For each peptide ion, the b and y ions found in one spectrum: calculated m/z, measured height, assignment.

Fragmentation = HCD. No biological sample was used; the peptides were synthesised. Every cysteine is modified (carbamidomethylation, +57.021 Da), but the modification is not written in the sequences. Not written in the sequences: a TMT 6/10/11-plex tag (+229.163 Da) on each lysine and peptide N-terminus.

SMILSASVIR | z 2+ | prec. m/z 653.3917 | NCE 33
175.1190 100 y1
288.2030 3 y2
317.2022 39 b1
387.2714 3 y3
448.2427 39 b2
474.3035 4 y4
545.3406 4 y5
561.3268 49 b3
632.3726 37 y6
674.4108 44 b4
745.4567 43 y7
761.4429 23 b5
832.4800 24 b6
858.5407 29 y8
919.5120 54 b7
989.5812 38 y9
1018.5804 29 b8
1131.6646 24 b9

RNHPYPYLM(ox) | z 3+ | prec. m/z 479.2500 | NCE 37
166.0532 51 y1
250.6608 3 b2²⁺
279.1373 10 y2
319.1902 18 b3²⁺
367.7166 20 b4²⁺
386.2713 2 b1
449.2483 100 b5²⁺
497.7747 45 b6²⁺
500.3142 4 b2
579.3063 40 b7²⁺
635.8483 2 b8²⁺
637.3732 23 b3
734.4259 2 b4
897.4893 12 b5
1157.6053 2 b7

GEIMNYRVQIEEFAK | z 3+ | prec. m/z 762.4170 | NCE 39
287.1917 24 b1
297.6943 1 y3²⁺
376.2757 100 y1
416.2343 90 b2
447.3128 65 y2
529.3184 62 b3
547.2867 32 b7²⁺
594.3813 53 y3
596.8209 5 b8²⁺
660.3588 43 b4
660.8502 18 b9²⁺
674.8929 2 y9²⁺
717.3923 5 b10²⁺
723.4238 39 y4
774.4017 60 b5
781.9136 26 b11²⁺
813.4460 5 y11²⁺
846.4349 26 b12²⁺
852.4664 38 y5
878.9663 7 y12²⁺
919.9691 10 b13²⁺
935.5084 14 y13²⁺
937.4651 14 b6
955.4876 14 b14²⁺
965.5505 21 y6
1000.0297 4 y14²⁺
1093.6091 12 y7
1192.6775 10 y8

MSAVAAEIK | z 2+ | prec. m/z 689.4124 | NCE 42
361.2107 65 b1
376.2757 97 y1
448.2427 73 b2
489.3598 54 y2
519.2798 100 b3
618.3483 58 b4
689.3854 78 b5
859.5450 9 y6
889.4651 30 b7
930.5822 5 y7
1002.5491 6 b8
1017.6142 8 y8

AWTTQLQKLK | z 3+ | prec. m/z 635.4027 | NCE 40
301.2073 100 b1
376.2757 73 y1
423.8125 11 y3²⁺
487.2866 48 b2
487.8418 15 y4²⁺
489.3598 55 y2
544.3838 13 y5²⁺
588.3343 39 b3
608.4131 14 y6²⁺
658.9370 24 y7²⁺
689.3820 26 b4
708.4242 28 b8²⁺
709.4608 33 y8²⁺
764.9662 10 b9²⁺
802.5004 33 y9²⁺
817.4406 48 b5
846.6177 24 y3
974.6763 23 y4
1058.5833 25 b7
1087.7604 19 y5
1215.8190 10 y6
1316.8666 10 y7
1415.8411 2 b8
1417.9143 5 y8

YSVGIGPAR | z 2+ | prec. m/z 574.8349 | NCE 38
175.1190 88 y1
246.1561 5 y2
343.2088 6 y3
393.2336 36 b1
400.2303 15 y4
480.2656 30 b2
513.3143 7 y5
570.3358 19 y6
579.3340 23 b3
636.3555 100 b4
669.4042 17 y7
749.4395 40 b5
756.4363 59 y8
806.4610 68 b6
974.5508 19 b8

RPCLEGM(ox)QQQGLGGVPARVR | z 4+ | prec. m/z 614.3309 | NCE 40
175.1190 95 y1
193.6393 18 b1²⁺
274.1874 12 y2
299.6928 100 y5²⁺
322.1810 8 b3²⁺
349.2270 15 y6²⁺
377.7378 15 y7²⁺
386.2713 20 b1
406.2485 52 y8²⁺
443.2443 43 b5²⁺
462.7905 20 y9²⁺
471.7551 83 b6²⁺
483.3241 15 b2
491.3012 62 y10²⁺
545.2728 73 b7²⁺
555.3306 48 y11²⁺
609.3021 38 b8²⁺
619.3598 43 y12²⁺
683.3891 32 y13²⁺
737.3607 8 b10²⁺
754.4683 32 y7
765.8713 22 b11²⁺
785.4175 10 y15²⁺
811.4897 90 y8
885.4814 18 b5
924.5737 18 y9
942.5029 20 b6
981.5952 35 y10
1109.6538 10 y11

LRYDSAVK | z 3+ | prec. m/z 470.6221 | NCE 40
238.1757 1 y2²⁺
250.1813 25 b2²⁺
317.2103 1 y4²⁺
331.7130 3 b3²⁺
343.2543 16 b1
376.2757 100 y1
389.2265 90 b4²⁺
432.7425 11 b5²⁺
468.2610 12 b6²⁺
475.3441 53 y2
499.3554 4 b2
517.7952 5 b7²⁺
534.3060 2 y7²⁺
546.3813 21 y3
633.4133 40 y4
662.4187 2 b3
748.4402 8 y5
777.4457 14 b4
864.4777 7 b5
911.5035 8 y6
935.5148 13 b6
1034.5833 5 b7

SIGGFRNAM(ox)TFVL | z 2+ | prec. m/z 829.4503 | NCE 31
132.1019 2 y1
231.1703 16 y2
317.2022 36 b1
378.2387 1 y3
424.2530 9 b6²⁺
430.2863 24 b2
481.2745 11 b7²⁺
487.3078 8 b3
516.7930 8 b8²⁺
544.3292 7 b4
590.3107 11 b9²⁺
614.8108 4 y11²⁺
640.8346 21 b10²⁺
691.3976 8 b5
697.3589 1 y6
714.3688 92 b11²⁺
763.9030 100 b12²⁺
847.4988 3 b6
1032.5787 2 b8
1171.5929 1 y10
1179.6141 1 b9
1228.6143 5 y11
1280.6619 1 b10
1341.6984 3 y12
1427.7303 2 b11

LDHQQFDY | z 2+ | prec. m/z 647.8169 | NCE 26
182.0812 3 y1
297.1081 3 y2
343.2543 1 b1
362.2030 22 b4²⁺
426.2323 71 b5²⁺
444.1765 4 y3
458.2812 10 b2
499.7665 30 b6²⁺
557.2800 100 b7²⁺
572.2351 3 y4
595.3401 29 b3
700.2937 2 y5
723.3987 28 b4
837.3526 1 y6
851.4573 12 b5
998.5257 1 b6
1113.5526 1 b7

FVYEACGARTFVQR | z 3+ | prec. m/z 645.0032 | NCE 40
175.1190 100 y1
303.1775 14 y2
377.2386 53 b1
402.2459 12 y3
403.7352 2 y6²⁺
439.2538 2 y7²⁺
467.7645 8 y8²⁺
476.3070 76 b2
547.7798 4 y9²⁺
549.3143 19 y4
583.2984 36 y10²⁺
639.3704 62 b3
642.3239 12 b9²⁺
647.8197 6 y11²⁺
650.3621 37 y5
692.8477 13 b10²⁺
729.3513 15 y12²⁺
766.3819 26 b11²⁺
768.4130 73 b4
778.8856 21 y13²⁺
815.9161 11 b12²⁺
839.4501 29 b5
879.9454 15 b13²⁺
934.5217 1 y8
999.4807 6 b6
1056.5022 8 b7
1094.5524 1 y9
1127.5393 8 b8
1165.5895 2 y10
1294.6321 1 y11
1457.6954 2 y12
1531.7565 1 b11